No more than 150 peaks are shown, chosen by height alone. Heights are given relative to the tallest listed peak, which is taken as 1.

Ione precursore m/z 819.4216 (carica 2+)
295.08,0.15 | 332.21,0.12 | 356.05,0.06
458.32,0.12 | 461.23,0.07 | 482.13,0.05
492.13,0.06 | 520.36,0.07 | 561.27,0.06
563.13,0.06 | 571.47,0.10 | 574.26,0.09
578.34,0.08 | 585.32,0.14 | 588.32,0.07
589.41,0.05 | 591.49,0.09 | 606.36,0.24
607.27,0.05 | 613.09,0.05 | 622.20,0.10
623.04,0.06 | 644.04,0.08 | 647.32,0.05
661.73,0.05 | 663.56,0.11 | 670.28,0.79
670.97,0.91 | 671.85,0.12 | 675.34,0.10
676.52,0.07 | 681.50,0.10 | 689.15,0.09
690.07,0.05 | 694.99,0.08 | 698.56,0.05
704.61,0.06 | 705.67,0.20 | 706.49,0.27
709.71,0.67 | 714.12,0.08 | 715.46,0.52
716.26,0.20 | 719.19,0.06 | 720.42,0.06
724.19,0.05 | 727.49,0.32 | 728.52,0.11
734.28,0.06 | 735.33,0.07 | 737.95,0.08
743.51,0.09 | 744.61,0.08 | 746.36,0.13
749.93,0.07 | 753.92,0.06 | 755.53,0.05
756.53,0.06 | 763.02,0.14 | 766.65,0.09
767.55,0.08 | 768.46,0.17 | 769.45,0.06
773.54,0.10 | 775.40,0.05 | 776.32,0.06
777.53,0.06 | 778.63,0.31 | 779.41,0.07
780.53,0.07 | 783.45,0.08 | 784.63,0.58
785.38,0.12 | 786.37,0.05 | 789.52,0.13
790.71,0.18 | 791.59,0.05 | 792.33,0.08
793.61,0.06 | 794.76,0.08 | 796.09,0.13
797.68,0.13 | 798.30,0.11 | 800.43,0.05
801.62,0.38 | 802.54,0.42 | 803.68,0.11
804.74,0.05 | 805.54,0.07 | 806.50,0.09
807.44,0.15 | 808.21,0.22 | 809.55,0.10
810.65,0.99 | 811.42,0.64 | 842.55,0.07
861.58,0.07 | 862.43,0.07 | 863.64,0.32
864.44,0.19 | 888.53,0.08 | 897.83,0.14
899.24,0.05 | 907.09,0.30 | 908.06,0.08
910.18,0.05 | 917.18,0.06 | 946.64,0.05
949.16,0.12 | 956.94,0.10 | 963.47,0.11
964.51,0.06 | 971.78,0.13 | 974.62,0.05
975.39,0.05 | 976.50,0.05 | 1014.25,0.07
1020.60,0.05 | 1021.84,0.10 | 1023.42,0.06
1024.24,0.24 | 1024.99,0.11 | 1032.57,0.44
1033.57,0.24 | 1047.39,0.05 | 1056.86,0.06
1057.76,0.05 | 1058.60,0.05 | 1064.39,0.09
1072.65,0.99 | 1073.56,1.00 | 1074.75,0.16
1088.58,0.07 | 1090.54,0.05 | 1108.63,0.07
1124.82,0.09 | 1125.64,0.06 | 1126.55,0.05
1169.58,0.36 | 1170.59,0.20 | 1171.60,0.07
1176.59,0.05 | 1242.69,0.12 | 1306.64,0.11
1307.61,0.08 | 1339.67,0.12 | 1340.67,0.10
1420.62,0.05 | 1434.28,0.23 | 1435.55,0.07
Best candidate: LNAGLHGNWTLENAK
Match confidence: 0.99
Modified residues: none
Share of listed intensity explained: 23%
Bonds covered: 11 of 14
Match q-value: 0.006
Species: Mus musculus
Neutral mass: 1636.829 Da
Peptide ends: one end was not made by the enzyme
Stretches of unproven order: N2-A3, G4-L5, A14-K15
Matched peaks: 332.21 (y3), 461.23 (y4), 574.26 (y5), 578.34 (a6), 585.32 (y10^2+), 588.32 (b6-H2O), 606.36 (b6), 607.27 (b6 M+1), 663.56 (b7), 670.28 (y12^2+), 675.34 (y6), 763.02 (y14^2+), 810.65 (precursor-H2O^2+), 861.58 (y7), 963.47 (b9), 964.51 (b9 M+1), 1032.57 (y9), 1033.57 (y9 M+1), 1064.39 (b10), 1169.58 (y10), 1170.59 (y10 M+1), 1306.64 (b12), 1307.61 (b12 M+1), 1339.67 (y12), 1340.67 (y12 M+1), 1420.62 (b13)

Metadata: The sample is from Mus musculus. The protein sample was treated with trypsin for digestion. Fragment ions were generated by CID. Fragments were measured at unit resolution, so match them within 0.5 m/z.